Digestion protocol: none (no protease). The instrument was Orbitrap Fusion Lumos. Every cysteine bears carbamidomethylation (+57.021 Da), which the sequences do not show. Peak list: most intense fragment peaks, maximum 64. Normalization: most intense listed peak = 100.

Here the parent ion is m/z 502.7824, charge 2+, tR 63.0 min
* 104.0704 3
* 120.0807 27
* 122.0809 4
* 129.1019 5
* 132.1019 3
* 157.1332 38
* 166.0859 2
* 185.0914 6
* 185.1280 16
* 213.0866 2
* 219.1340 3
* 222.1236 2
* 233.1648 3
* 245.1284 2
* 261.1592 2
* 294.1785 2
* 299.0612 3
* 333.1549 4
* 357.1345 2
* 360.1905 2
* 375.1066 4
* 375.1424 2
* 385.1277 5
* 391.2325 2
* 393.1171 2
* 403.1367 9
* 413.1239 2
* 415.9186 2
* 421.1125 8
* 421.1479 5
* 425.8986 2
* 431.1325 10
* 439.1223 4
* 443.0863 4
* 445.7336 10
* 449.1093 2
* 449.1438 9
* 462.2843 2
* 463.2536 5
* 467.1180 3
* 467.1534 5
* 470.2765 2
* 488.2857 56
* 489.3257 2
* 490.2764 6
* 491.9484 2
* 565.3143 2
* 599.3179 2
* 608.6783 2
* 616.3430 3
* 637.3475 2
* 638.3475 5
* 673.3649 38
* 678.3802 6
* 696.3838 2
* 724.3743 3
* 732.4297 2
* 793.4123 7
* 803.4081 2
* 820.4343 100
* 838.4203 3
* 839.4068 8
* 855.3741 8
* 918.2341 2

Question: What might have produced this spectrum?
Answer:
  ALFGQPPFK | 0.99

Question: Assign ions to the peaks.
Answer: 294.1785: y2, 391.2325: y3, 488.2857: y4, 616.3430: y5, 673.3649: y6, 820.4343: y7, 185.1280: b2, 129.1019: y1-H2O, 470.2765: y4-H2O, 599.3179: y5-NH3, 803.4081: y7-NH3, 157.1332: a2, 233.1648: LF-CO internal, 245.1284: PF internal, 261.1592: LF internal, 333.1549: FGQ internal, 120.0807: immonium F

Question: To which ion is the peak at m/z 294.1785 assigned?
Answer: m/z 294.1785 corresponds to y2, i.e. the last 2 residues (FK), charge 1+.

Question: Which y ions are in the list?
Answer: y2, y3, y4, y5, y6 and y7.

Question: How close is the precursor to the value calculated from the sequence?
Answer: Calculated m/z: 502.7818; error: +1.1 ppm.

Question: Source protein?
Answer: Isoleucine--tRNA ligase, cytoplasmic (IARS1, P41252), residues 577 to 585.